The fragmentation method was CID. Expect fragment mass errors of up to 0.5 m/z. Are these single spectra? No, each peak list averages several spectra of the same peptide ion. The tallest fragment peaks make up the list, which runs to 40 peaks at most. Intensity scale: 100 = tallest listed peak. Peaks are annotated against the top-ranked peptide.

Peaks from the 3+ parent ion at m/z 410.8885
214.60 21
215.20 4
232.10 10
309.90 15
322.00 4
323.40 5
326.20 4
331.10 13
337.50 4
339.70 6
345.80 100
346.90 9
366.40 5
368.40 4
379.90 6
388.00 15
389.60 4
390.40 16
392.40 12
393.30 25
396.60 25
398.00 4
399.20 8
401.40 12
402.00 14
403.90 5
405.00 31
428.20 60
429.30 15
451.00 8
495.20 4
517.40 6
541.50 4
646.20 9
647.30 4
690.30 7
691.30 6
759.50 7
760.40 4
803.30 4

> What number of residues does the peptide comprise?
It has 11 residues.

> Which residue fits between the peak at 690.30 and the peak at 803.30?
The separation is 113.00, consistent with leucine or isoleucine (L/I) at residue mass 113.08.

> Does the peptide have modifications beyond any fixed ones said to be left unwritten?
Yes; carbamidomethylation on C3.

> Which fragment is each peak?
690.30 y6, 345.80 y6++, 803.30 y7 +L, 451.00 y8++ +P, 331.10 b3 +LGC[Carbamidomethyl], 428.20 b4 +P, 214.60 b4++, 393.30 y7-H2O++, 405.00 prec-H2O+++, 429.30 b4 iso1

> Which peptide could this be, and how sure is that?
LGC[Carbamidomethyl]PLASQEKK
How sure: 0.95

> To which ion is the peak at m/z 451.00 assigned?
m/z 451.00 represents y8++, namely the last 8 residues (PLASQEKK), charge 2+.

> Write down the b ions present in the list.
b3 and b4.